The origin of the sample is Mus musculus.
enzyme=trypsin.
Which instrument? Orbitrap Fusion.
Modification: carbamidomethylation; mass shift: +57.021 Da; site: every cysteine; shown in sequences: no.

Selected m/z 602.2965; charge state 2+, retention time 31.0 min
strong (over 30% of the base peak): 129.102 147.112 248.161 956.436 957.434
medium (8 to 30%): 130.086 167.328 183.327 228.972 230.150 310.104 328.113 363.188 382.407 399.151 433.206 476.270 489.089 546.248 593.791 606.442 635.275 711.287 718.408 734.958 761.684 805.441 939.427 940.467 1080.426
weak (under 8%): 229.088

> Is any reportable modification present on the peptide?
Yes - cyclisation to pyroglutamate on the N-terminus.

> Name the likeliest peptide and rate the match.
#1 [Gln->pyro-Glu]-QSEASNKLDTK (confident, 99%)

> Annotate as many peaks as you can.
248.161  y2
956.436  b9
147.112  y1
129.102  y1-H2O
805.441  y7
328.113  b3
399.151  b4
130.086  y1-NH3
363.188  y3
230.150  y2-H2O
310.104  b3-H2O
718.408  y6
476.270  y4
711.287  b7-NH3

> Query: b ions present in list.
b3, b4 and b9.